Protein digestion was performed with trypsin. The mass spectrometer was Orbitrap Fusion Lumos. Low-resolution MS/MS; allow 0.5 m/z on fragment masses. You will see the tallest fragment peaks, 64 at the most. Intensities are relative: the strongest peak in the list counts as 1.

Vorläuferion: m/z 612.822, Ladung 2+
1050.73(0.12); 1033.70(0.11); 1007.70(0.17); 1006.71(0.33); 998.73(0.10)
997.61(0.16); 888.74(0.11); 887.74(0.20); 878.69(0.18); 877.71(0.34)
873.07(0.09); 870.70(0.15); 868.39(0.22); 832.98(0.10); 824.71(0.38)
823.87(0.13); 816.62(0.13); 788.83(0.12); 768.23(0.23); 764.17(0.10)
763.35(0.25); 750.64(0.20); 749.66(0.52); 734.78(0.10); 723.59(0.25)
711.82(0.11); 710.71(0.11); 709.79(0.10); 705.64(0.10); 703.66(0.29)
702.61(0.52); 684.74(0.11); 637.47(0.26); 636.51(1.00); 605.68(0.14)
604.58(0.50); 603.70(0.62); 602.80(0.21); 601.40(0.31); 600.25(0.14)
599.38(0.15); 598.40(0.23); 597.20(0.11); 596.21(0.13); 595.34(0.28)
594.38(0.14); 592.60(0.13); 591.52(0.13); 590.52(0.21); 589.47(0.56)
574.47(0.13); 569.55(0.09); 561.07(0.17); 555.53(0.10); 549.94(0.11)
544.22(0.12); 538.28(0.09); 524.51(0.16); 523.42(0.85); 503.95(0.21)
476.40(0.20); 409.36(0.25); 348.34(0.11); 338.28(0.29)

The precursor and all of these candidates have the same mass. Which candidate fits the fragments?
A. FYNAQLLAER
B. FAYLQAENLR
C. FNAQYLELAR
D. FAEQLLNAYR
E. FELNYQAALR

Best fit: D
The b and y ion matches total 2 for A, 5 for B, 3 for C, 15 for D and 2 for E.

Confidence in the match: almost certain
Interpreted peaks:
| m/z | ion |
|---|---|
| 338.28 | y2 |
| 348.34 | b3 |
| 409.36 | y3 |
| 476.40 | b4 |
| 503.95 | y8++ |
| 523.42 | y4 |
| 524.51 | y4 M+1 |
| 589.47 | b5 |
| 590.52 | b5 M+1 |
| 603.70 | precursor-H2O++ |
| 636.51 | y5 |
| 637.47 | y5 M+1 |
| 702.61 | b6 |
| 703.66 | b6 M+1 |
| 749.66 | y6 |
| 750.64 | y6 M+1 |
| 816.62 | b7 |
| 877.71 | y7 |
| 878.69 | y7 M+1 |
| 1006.71 | y8 |
| 1007.70 | y8 M+1 |
| 1033.70 | b9-NH3 |
| 1050.73 | b9 |